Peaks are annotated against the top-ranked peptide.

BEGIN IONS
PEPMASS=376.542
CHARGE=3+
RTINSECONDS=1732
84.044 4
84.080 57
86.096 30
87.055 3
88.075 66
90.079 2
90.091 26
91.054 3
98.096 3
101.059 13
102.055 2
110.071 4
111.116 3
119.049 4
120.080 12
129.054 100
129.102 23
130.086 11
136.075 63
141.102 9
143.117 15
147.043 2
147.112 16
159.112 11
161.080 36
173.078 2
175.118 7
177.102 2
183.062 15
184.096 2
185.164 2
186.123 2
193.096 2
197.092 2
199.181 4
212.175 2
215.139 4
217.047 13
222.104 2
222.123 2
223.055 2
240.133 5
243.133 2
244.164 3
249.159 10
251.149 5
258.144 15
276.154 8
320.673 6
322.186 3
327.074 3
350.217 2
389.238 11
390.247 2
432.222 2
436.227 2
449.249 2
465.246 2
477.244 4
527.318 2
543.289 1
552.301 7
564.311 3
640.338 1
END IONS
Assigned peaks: 147.11 [y1+ +K]; 276.15 [y2+ +E]; 389.24 [y3+ +L]; 552.30 [y4+ +Y]; 186.12 [b1+ +[Carbamidomethyl]-K]; 477.24 [b4+ +FSG]; 129.10 [y1-H2O+]; 130.09 [y1-NH3+]; 258.14 [y2-H2O+]; 449.25 [a4+]; 564.31 [prec++]; 84.04 [Imm-E-H2O]; 84.08 [Imm-K-NH3]; 86.10 [Imm-L/I]; 102.06 [Imm-E]; 120.08 [Imm-F]; 136.08 [Imm-Y]
Sequence: [Carbamidomethyl]-KFSGVYLEK
Confidence: tentative
Could also be: none

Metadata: Protease for the digest: trypsin. Ion dissociation was performed by HCD.